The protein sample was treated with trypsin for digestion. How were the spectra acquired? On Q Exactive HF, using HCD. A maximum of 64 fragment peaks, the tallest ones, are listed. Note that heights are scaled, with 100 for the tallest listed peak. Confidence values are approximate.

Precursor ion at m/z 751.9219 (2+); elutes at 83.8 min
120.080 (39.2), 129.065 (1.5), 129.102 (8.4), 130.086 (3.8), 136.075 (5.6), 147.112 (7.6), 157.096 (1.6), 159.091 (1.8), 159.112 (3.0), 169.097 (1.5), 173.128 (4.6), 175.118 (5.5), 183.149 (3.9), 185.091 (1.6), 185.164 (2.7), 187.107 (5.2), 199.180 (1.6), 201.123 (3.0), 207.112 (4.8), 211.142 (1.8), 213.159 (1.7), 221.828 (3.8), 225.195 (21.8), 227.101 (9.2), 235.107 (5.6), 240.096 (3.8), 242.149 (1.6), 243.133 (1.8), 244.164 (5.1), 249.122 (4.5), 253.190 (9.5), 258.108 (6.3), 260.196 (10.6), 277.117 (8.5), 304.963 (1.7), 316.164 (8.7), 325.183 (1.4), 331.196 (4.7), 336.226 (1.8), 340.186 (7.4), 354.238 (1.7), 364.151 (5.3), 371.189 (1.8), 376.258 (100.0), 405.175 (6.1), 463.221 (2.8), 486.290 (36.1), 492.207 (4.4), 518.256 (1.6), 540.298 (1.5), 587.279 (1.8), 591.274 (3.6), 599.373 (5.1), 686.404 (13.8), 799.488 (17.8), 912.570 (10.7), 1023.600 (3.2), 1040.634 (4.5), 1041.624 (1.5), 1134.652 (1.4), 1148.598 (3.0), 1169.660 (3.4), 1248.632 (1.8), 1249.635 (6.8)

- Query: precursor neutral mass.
  From (m/z − 1.00728) × 2 we get 1501.829 Da.

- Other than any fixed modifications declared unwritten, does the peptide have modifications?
  No, there is none to report.

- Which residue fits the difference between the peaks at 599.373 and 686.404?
  Spacing 87.031 -> serine (S), residue mass 87.032.

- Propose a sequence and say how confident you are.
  {"VSFEQILSLPELK": "secure, 99%"}

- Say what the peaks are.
  immonium F at 120.08; y1-H2O at 129.10; y1-NH3 at 130.09; y1 at 147.11; a2 at 159.11; b2-H2O at 169.10; b2 at 187.11; y2 at 260.20; b3-H2O at 316.16; int(LPE) at 340.19; int(SFE) at 364.15; int(EQI) at 371.19; int(FEQ) at 405.18; b4 at 463.22; y4 at 486.29; int(SFEQ) at 492.21; int(FEQI) at 518.26; b5 at 591.27; y5 at 599.37; y6 at 686.40; y7 at 799.49; y8 at 912.57; y9-NH3 at 1023.60; y9 at 1040.63

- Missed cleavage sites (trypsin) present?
  Count: 0.

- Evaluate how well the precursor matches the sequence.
  Calculation gives m/z 751.9269, hence an error of -6.6 ppm.

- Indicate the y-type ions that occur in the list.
  y1, y2, y4, y5, y6, y7, y8 and y9.

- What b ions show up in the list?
  b2, b4 and b5.